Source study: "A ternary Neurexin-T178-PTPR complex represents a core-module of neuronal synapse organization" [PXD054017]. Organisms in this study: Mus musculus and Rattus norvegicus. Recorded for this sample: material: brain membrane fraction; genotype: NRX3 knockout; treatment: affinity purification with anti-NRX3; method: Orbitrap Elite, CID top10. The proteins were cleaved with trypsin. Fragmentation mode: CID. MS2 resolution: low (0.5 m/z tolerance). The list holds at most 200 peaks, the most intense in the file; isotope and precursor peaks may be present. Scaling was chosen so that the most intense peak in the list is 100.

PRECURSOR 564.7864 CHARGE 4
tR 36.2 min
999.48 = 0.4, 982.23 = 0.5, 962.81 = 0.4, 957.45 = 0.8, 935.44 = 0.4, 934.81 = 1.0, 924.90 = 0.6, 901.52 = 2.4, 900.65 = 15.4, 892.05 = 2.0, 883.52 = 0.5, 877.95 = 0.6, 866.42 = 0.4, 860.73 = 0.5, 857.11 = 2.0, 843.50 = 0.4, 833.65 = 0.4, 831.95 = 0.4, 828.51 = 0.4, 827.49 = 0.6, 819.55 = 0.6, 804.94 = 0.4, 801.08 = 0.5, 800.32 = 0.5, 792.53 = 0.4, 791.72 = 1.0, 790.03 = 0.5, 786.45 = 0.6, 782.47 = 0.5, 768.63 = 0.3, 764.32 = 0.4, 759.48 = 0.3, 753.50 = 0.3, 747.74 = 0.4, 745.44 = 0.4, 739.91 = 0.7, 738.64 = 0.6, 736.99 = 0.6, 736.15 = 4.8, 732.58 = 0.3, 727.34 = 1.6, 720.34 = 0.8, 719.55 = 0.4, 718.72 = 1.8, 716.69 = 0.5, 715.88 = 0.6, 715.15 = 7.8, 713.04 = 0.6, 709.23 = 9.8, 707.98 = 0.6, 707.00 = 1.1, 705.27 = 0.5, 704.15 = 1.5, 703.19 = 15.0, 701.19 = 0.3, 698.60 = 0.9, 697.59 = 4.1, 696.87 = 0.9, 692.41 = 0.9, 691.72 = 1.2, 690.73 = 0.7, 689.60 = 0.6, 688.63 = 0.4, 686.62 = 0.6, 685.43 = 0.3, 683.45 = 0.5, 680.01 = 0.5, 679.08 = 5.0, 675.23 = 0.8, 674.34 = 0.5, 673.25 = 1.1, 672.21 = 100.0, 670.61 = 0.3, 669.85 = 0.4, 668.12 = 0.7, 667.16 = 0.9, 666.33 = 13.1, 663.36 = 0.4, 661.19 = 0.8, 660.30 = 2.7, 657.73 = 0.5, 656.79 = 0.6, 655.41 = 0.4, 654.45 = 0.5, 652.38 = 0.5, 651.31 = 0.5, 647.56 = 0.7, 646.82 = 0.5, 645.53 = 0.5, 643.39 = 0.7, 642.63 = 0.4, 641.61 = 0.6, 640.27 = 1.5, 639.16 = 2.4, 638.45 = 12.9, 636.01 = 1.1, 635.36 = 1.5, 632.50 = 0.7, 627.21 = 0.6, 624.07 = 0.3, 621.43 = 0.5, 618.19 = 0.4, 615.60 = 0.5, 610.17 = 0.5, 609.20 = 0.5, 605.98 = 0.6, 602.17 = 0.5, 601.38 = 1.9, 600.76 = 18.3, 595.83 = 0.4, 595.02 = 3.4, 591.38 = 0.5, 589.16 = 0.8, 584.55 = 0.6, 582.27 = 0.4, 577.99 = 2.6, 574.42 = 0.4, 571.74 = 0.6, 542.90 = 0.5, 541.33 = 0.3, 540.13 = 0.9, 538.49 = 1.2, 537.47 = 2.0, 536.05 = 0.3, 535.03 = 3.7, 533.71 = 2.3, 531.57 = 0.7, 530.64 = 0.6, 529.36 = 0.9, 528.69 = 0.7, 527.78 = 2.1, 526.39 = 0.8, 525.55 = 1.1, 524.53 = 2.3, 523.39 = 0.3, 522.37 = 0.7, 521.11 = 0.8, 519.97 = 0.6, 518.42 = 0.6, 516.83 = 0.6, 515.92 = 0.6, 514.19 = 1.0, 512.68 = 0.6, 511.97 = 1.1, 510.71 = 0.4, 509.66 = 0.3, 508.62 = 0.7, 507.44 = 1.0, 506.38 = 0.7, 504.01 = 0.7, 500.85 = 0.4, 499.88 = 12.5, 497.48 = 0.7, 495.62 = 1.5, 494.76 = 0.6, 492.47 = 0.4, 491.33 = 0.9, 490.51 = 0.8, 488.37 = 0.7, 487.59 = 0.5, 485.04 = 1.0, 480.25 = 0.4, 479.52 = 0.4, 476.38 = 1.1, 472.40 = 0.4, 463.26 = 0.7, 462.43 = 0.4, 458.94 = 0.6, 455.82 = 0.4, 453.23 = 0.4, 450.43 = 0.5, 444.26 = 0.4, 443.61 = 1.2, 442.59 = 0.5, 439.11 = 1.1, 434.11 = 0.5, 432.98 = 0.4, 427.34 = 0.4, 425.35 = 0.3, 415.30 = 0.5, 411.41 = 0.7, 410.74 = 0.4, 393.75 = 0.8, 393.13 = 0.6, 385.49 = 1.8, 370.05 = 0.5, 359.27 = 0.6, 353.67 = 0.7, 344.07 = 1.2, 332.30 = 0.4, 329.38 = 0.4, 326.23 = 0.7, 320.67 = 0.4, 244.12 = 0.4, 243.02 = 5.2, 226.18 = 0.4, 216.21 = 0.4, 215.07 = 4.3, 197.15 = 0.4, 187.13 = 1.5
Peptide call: LETLSNQNSDC(cam)KQHIEVLK - confident, 99%
Modifications: carbamidomethylation on C11; Chemical formula: C94H158N28O34S; Explained intensity: 53%; Bond coverage: 8 of 18; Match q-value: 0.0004; Order taken from the database: S5-N6, S9-D10, C11-K19
Identified fragments:
215.07 a2
533.71 y13^3
577.99 y9^2
600.76 y15^3
638.45 y16^3
666.33 b17^3 or y17-H2O^3
672.21 y17^3
679.08 y11^2
709.23 y18-H2O^3
715.15 y18^3
736.15 y12^2
900.65 y15^2